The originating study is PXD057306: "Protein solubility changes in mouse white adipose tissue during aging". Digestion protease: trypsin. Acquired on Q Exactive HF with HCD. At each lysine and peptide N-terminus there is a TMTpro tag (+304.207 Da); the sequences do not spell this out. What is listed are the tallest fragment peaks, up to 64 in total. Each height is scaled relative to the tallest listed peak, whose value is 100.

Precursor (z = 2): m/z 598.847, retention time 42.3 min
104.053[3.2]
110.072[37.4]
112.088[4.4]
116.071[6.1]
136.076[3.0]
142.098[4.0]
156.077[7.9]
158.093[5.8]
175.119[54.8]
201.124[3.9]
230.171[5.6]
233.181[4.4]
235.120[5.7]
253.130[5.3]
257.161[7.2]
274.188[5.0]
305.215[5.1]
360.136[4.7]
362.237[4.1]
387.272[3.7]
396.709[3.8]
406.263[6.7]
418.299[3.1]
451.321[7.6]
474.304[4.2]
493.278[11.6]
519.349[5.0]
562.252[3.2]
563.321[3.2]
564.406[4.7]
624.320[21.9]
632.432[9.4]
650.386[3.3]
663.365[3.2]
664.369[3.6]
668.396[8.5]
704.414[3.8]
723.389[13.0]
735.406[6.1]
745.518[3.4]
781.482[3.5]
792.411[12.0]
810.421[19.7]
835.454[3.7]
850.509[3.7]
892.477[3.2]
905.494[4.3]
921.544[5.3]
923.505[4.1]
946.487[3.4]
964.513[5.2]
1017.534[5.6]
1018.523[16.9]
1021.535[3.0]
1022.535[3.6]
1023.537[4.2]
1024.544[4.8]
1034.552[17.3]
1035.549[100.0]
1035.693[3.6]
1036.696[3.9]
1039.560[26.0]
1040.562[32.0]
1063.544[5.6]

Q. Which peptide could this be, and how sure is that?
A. GMMVSLVR
Match probability: 99%

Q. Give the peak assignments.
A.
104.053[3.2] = Imm-M
110.072[37.4] = n/a
112.088[4.4] = Imm-R-NH3
116.071[6.1] = n/a
136.076[3.0] = n/a
142.098[4.0] = n/a
156.077[7.9] = n/a
158.093[5.8] = y1-NH3+
175.119[54.8] = y1+
201.124[3.9] = n/a
230.171[5.6] = n/a
233.181[4.4] = n/a
235.120[5.7] = n/a
253.130[5.3] = n/a
257.161[7.2] = y2-NH3+
274.188[5.0] = y2+
305.215[5.1] = intact tag
360.136[4.7] = n/a
362.237[4.1] = b1+
387.272[3.7] = y3+
396.709[3.8] = n/a
406.263[6.7] = n/a
418.299[3.1] = n/a
451.321[7.6] = n/a
474.304[4.2] = y4+
493.278[11.6] = b2+
519.349[5.0] = n/a
562.252[3.2] = n/a
563.321[3.2] = n/a
564.406[4.7] = n/a
624.320[21.9] = b3+
632.432[9.4] = n/a
650.386[3.3] = n/a
663.365[3.2] = n/a
664.369[3.6] = n/a
668.396[8.5] = n/a
704.414[3.8] = y6+
723.389[13.0] = b4+
735.406[6.1] = n/a
745.518[3.4] = n/a
781.482[3.5] = n/a
792.411[12.0] = b5-H2O+
810.421[19.7] = b5+
835.454[3.7] = y7+
850.509[3.7] = n/a
892.477[3.2] = n/a
905.494[4.3] = b6-H2O+
921.544[5.3] = n/a
923.505[4.1] = b6+
946.487[3.4] = n/a
964.513[5.2] = n/a
1017.534[5.6] = n/a
1018.523[16.9] = n/a
1021.535[3.0] = n/a
1022.535[3.6] = n/a
1023.537[4.2] = n/a
1024.544[4.8] = n/a
1034.552[17.3] = n/a
1035.549[100.0] = n/a
1035.693[3.6] = n/a
1036.696[3.9] = n/a
1039.560[26.0] = n/a
1040.562[32.0] = n/a
1063.544[5.6] = n/a

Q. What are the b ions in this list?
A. b1, b2, b3, b4, b5 and b6.

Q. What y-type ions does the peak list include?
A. y1, y2, y3, y4, y6 and y7.

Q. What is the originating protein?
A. Collagen alpha-6(VI) chain (Col6a6, Q8C6K9), residues 1777 to 1784.

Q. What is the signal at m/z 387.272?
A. The ion at m/z 387.272 is y3+, corresponding to the last 3 residues (LVR), charge 1+.